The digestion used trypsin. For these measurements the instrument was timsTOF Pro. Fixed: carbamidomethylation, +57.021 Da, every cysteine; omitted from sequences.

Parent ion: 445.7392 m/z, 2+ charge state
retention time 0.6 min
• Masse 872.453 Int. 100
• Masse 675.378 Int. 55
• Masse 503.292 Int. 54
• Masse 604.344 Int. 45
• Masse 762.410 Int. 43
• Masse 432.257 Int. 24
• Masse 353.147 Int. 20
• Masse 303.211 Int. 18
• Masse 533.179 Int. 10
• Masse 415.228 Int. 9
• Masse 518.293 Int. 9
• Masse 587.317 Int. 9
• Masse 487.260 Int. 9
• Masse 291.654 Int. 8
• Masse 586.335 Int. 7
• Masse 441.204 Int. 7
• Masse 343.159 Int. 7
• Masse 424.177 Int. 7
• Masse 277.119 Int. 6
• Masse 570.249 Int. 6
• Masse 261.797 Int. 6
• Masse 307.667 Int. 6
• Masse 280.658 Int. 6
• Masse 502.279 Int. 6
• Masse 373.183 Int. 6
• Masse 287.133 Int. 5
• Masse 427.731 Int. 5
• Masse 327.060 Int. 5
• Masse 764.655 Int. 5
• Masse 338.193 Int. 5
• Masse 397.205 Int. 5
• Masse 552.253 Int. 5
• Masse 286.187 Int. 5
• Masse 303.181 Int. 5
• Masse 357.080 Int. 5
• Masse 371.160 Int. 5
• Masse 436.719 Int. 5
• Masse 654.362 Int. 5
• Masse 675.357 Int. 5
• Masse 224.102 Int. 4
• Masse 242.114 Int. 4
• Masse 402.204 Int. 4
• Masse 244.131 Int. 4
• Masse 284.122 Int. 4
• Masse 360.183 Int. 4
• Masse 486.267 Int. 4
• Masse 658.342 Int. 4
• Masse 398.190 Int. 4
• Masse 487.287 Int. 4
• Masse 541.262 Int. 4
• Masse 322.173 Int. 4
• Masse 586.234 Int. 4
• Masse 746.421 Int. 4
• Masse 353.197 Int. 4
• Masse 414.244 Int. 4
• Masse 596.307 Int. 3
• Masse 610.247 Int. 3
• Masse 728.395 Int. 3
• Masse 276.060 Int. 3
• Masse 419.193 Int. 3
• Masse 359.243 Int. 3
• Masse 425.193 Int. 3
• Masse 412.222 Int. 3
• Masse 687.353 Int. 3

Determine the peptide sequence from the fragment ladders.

Neutral precursor mass: 889.464 Da, from m/z 445.7392 at charge 2+.

y ladder (C-terminus first), start = water + proton (19.018):
y2 303.211: +284.193 = a gap consistent with K + R
y3 432.257: +129.046 = E
y4 503.292: +71.035 = A
y5 604.344: +101.052 = T
y6 675.378: +71.034 = A
y7 762.410: +87.032 = S
Subtract the last y ion from the whole peptide (MH+): 128.06 = Q

Putting the steps together: QSATAE{284.193}. This is not a full sequence.

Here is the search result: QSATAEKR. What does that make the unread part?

KR weighs 284.196, for the gap of 284.193.
Calculated mass 889.462 Da; observed 889.464 Da.

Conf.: 99%
Explained peaks: 303.211 = y2 | 432.257 = y3 | 503.292 = y4 | 604.344 = y5 | 675.378 = y6 | 338.193 = y6²⁺ | 762.410 = y7 | 287.133 = b3 | 286.187 = y2-NH3 | 414.244 = y3-H2O | 415.228 = y3-NH3 | 486.267 = y4-NH3 | 586.335 = y5-H2O | 587.317 = y5-NH3 | 658.342 = y6-NH3 | 371.160 = b4-NH3 | 441.204 = b5-H2O | 570.249 = b6-H2O | 244.131 = ATA internal